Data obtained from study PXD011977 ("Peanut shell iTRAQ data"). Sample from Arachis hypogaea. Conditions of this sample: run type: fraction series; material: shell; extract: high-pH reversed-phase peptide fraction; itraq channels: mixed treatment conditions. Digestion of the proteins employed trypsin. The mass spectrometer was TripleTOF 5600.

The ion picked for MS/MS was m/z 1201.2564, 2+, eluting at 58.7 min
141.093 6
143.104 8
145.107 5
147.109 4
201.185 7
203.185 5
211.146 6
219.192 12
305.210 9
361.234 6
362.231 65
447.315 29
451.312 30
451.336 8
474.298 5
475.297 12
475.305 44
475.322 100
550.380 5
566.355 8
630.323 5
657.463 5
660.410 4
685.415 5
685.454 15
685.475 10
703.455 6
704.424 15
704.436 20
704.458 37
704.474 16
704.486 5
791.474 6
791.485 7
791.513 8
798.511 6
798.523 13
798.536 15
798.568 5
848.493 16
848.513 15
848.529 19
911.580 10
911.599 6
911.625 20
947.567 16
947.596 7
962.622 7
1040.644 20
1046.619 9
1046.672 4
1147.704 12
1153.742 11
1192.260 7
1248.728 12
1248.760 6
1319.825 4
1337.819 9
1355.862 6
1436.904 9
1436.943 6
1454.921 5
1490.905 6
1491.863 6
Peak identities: b2 475.32, b1 362.23, y4 704.46, y1 451.31, a2 447.32, b6 911.63, b4 685.45, y6 848.51, b5 798.54, y9 1147.70, b8 1153.74, whole tag 305.21, b10-H2O 1337.82, b11-H2O 1436.90, internal PLLIE 566.36, precursor-H2O 2+ 1192.26, y7 947.60, y5 791.49, y10 1248.76, internal IP 211.15, b10 1355.86, a4 657.46, y2 550.38, b11 1454.92
Sequence: (+304.21)-GIPLLIELTTVVGSPGVK(+304.21) - 99%
Calculated mass: 2400.4817 Da | Cleavages seen: 14 of 17 | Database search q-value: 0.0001 | Measured neutral mass: 2400.498 Da